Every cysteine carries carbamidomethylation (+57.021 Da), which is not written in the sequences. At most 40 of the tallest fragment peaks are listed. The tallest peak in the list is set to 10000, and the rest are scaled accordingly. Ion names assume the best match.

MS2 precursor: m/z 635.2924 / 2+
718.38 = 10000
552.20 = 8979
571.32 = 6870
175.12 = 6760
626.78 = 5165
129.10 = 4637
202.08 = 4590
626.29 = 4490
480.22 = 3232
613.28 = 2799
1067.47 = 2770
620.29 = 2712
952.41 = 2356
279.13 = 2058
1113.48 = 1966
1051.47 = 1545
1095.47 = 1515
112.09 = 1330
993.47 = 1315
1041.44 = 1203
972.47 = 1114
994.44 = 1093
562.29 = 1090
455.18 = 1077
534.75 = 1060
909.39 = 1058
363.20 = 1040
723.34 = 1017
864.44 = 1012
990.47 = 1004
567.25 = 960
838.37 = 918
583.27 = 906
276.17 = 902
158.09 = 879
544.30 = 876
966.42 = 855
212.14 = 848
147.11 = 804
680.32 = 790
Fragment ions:
m/z 175.12: y1
m/z 276.17: y2
m/z 363.20: y3
m/z 562.29: y5
m/z 718.38: y7
m/z 534.75: y10^2+
m/z 202.08: b2
m/z 552.20: b5
m/z 1095.47: b11
m/z 158.09: y1-17
m/z 838.37: y8-17
m/z 952.41: y9-17
m/z 1051.47: y10-17
m/z 583.27: y11-17^2+
m/z 1067.47: a11
m/z 626.29: parent-18^2+
m/z 626.78: parent-17^2+
m/z 112.09: imm R-17
Assignment: SNVNDGVAQSTR with a sodium ion in place of a proton (+21.982 Da); the site is not settled, very likely, 90%
Source protein: Triosephosphate isomerase (Tpi1, P17751)
Location: 195-206
Neutral mass: 1268.570 Da

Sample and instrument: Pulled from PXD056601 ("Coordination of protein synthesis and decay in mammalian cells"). organism=Mus musculus. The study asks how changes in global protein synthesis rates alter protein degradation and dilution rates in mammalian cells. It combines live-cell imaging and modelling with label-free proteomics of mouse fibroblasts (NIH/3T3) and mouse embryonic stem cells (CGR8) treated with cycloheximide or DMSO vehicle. Peptides were produced with trypsin as the protease. Spectra from Orbitrap Exploris 480, fragmentation method HCD.